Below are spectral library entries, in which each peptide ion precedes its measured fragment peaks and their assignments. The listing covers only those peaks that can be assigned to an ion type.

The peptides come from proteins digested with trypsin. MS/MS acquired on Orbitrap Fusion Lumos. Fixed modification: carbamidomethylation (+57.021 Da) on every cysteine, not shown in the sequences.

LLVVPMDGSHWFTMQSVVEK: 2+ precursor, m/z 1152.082
110.071 ... 1 = Imm-H
129.102 ... 4 = y1-H2O
130.086 ... 3 = y1-NH3
147.113 ... 6 = y1
171.149 ... 5 = int(VV-CO)
185.165 ... 1 = int(LV-CO)
199.144 ... 3 = int(VV)
199.180 ... 28 = a2
201.105 ... 2 = int(PM-CO)
213.160 ... 5 = int(LV)
227.175 ... 100 = b2
229.098 ... 1 = int(PM)
258.144 ... 10 = y2-H2O
276.155 ... 8 = y2
282.119 ... 2 = int(GSH)
312.227 ... 3 = int(LVV)
324.146 ... 2 = int(HW)
326.243 ... 58 = b3
344.127 ... 5 = int(PMD)
375.223 ... 12 = y3
397.315 ... 4 = a4
425.311 ... 3 = b4
474.291 ... 2 = y4
488.180 ... 2 = int(PMDGS)
561.323 ... 7 = y5
625.237 ... 12 = int(PMDGSH)
672.355 ... 2 = y6-NH3
689.380 ... 3 = y6
696.333 ... 1 = y11++
820.427 ... 3 = y7
863.397 ... 5 = b15-NH3++
921.470 ... 9 = y8
931.404 ... 2 = y16-NH3++
939.932 ... 8 = y16++
989.452 ... 4 = y17++
1049.526 ... 2 = b10
1068.537 ... 13 = y9
1235.615 ... 2 = b11
1254.625 ... 6 = y10
1391.654 ... 6 = y11
1535.718 ... 2 = y13
1650.745 ... 2 = y14
1781.781 ... 2 = y15
1878.877 ... 4 = y16
2303.154 ... 3 = prec
Certainty: 0.99

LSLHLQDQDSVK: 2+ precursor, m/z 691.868
110.071 ... 48 = Imm-H
129.102 ... 27 = y1-H2O
130.086 ... 20 = y1-NH3
147.113 ... 49 = y1
173.128 ... 9 = a2
201.124 ... 11 = b2
223.155 ... 17 = int(LH-CO)
244.091 ... 6 = int(QD)
246.181 ... 9 = y2
251.149 ... 35 = int(LH)
296.198 ... 7 = b3-H2O
333.213 ... 24 = y3
338.182 ... 11 = int(SLH)
364.234 ... 6 = int(LHL)
423.272 ... 27 = a4
448.238 ... 10 = y4
451.263 ... 36 = b4
536.357 ... 13 = a5
559.270 ... 8 = y5-NH3
564.352 ... 12 = b5
576.298 ... 15 = y5
682.860 ... 7 = prec-H2O++
683.354 ... 7 = prec-NH3++
807.436 ... 8 = b7
819.384 ... 52 = y7
932.463 ... 100 = y8
1051.521 ... 6 = y9-H2O
1069.525 ... 91 = y9
1119.542 ... 19 = b10-H2O
1137.556 ... 17 = b10
1182.612 ... 18 = y10
1269.641 ... 15 = y11
Certainty: 0.99

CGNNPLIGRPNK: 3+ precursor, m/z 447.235
129.102 ... 22 = y1-H2O
130.086 ... 13 = y1-NH3
133.043 ... 13 = a1
147.113 ... 33 = y1
218.059 ... 8 = b2
261.160 ... 5 = y2
315.075 ... 3 = b3-NH3
327.211 ... 5 = int(IGR)
332.101 ... 7 = b3
358.207 ... 5 = y3
399.255 ... 4 = y7++
428.134 ... 6 = b4-H2O
429.120 ... 10 = b4-NH3
526.172 ... 10 = b5-NH3
543.199 ... 15 = b5
571.330 ... 47 = y5
684.412 ... 100 = y6
797.497 ... 14 = y7
Certainty: 0.99

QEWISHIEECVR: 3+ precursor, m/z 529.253
101.070 ... 5 = a1
110.071 ... 24 = Imm-H
133.043 ... 3 = Imm-C(cam)
159.091 ... 46 = Imm-W
175.119 ... 11 = y1
197.103 ... 4 = int(SH-CO)
225.098 ... 24 = int(SH)
230.113 ... 9 = a2
240.097 ... 10 = b2-H2O
241.080 ... 8 = b2-NH3
258.108 ... 7 = b2
320.172 ... 3 = int(ISH-H2O)
338.182 ... 14 = int(ISH)
380.193 ... 7 = int(HIE)
427.160 ... 10 = b3-NH3
434.217 ... 7 = y3
503.245 ... 3 = b8-H2O++
506.240 ... 8 = y8-H2O++
539.261 ... 2 = b4-H2O
563.260 ... 28 = y4
626.293 ... 13 = b5-H2O
674.294 ... 6 = y5-H2O
692.302 ... 98 = y5
720.834 ... 2 = y11-NH3++
763.350 ... 31 = b6-H2O
805.386 ... 91 = y6
942.444 ... 54 = y7
1029.476 ... 100 = y8
1142.558 ... 34 = y9
1311.608 ... 9 = y10-NH3
1328.638 ... 24 = y10
Certainty: 0.99

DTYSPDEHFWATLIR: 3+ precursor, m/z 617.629
110.071 ... 9 = Imm-H
120.081 ... 6 = Imm-F
136.075 ... 77 = Imm-Y
157.097 ... 3 = int(SP-CO)
159.090 ... 2 = Imm-W
175.118 ... 15 = y1
185.092 ... 4 = int(SP)
189.087 ... 40 = a2
199.071 ... 8 = b2-H2O
213.086 ... 7 = int(PD)
215.138 ... 9 = int(TL)
217.082 ... 16 = b2
223.107 ... 8 = int(YS-CO)
249.098 ... 8 = int(EH-H2O)
251.102 ... 6 = int(YS)
267.108 ... 9 = int(EH)
282.108 ... 8 = int(SPD-H2O)
300.119 ... 4 = int(SPD)
342.130 ... 6 = int(PDE)
362.136 ... 11 = b3-H2O
401.284 ... 5 = y3
479.188 ... 7 = int(PDEH)
502.337 ... 10 = y4
573.372 ... 29 = y5
626.253 ... 8 = int(PDEHF)
727.365 ... 8 = y12-H2O++
759.449 ... 67 = y6
906.517 ... 92 = y7
1043.573 ... 45 = y8
1154.609 ... 11 = y9-H2O
1172.618 ... 27 = y9
1287.640 ... 21 = y10
1384.697 ... 100 = y11
1471.730 ... 61 = y12
1634.788 ... 17 = y13
Certainty: 0.99